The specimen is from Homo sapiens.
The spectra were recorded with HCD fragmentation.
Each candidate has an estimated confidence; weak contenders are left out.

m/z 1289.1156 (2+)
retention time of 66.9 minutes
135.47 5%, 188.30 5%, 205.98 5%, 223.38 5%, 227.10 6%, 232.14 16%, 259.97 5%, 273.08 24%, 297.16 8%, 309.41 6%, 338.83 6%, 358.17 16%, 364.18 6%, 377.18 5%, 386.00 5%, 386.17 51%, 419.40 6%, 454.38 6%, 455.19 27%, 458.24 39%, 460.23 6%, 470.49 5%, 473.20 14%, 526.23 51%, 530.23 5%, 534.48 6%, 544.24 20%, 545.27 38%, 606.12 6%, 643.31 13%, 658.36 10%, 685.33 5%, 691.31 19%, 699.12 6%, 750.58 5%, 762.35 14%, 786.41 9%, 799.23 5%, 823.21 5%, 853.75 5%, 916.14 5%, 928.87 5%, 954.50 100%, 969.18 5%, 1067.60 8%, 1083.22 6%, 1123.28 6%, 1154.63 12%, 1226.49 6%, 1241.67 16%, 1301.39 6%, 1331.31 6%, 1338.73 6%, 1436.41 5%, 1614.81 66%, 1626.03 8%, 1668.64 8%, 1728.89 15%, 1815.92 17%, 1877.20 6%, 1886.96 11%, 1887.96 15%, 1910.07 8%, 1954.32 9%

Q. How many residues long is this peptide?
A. 24 residues long.

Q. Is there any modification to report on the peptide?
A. Yes (carbamylation on the N-terminus).

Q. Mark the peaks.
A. 227.10 int(PE) | 232.14 y_2 | 273.08 b_2 | 297.16 int(PAQ) | 358.17 a_3 | 377.18 int(SAFA) | 386.17 b_3 | 455.19 b_4-H2O | 458.24 y_4 | 473.20 b_4 | 526.23 b_5-H2O | 544.24 b_5 | 545.27 y_5 | 658.36 y_6 | 691.31 b_6 | 762.35 b_7 | 786.41 y_7 | 954.50 y_9 | 1067.60 y_10 | 1154.63 y_11 | 1241.67 y_12 | 1614.81 y_15 | 1886.96 y_18 | 1887.96 y_18 iso1

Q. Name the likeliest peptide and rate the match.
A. [Carbamyl]-DNLSAFASNPEFSSIPAQISPEGR, very strong, 99%

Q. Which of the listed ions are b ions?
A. b2, b3, b4, b5, b6 and b7.

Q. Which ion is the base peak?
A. Assignment for m/z 954.50: y_9, i.e. the last 9 residues (PAQISPEGR), charge 1+.

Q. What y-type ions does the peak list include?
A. y2, y4, y5, y6, y7, y9, y10, y11, y12, y15 and y18.